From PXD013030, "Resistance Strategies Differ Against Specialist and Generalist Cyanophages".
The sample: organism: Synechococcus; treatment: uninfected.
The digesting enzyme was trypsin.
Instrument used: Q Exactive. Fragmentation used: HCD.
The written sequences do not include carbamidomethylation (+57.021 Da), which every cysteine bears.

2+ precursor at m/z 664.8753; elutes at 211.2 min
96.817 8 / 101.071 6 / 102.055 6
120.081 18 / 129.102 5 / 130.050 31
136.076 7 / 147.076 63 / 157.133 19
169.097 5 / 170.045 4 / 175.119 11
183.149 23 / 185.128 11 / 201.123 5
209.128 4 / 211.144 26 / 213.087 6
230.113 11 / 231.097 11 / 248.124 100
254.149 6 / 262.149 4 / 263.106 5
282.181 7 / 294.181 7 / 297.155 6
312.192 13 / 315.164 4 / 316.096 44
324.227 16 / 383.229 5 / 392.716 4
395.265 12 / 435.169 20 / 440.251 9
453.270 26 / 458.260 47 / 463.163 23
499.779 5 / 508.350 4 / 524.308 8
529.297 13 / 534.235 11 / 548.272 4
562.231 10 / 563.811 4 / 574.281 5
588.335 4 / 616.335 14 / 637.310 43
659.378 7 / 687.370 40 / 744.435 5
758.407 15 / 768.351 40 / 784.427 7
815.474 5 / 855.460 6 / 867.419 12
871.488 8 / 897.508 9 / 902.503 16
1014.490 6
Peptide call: AIPLLEYAPITQ 0.99
Mods: none; Molecular formula: C63H101N13O18; Calculated mass: 1327.7388 Da; Mass error: -2.0 ppm; Explained intensity: 52%; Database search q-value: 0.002; Specificity: one end was not made by the enzyme; Order not shown by the fragments: A1-I2, E6-Y7, P9-I10
Explained peaks: 147.08 = y1 | 248.12 = y2 | 458.26 = y4 | 529.30 = y5 | 185.13 = b2 | 282.18 = b3 | 395.27 = b4 | 508.35 = b5 | 871.49 = b8 | 130.05 = y1-NH3 | 230.11 = y2-H2O | 231.10 = y2-NH3 | 440.25 = y4-H2O | 157.13 = a2 | 294.18 = internal-PIT-H2O | 312.19 = internal-PIT | 324.23 = internal-IPL | 383.23 = internal-APIT | 453.27 = internal-PLLE | 616.34 = internal-PLLEY | 687.37 = internal-PLLEYA | 101.07 = imm(Q) | 102.06 = imm(E) | 136.08 = imm(Y)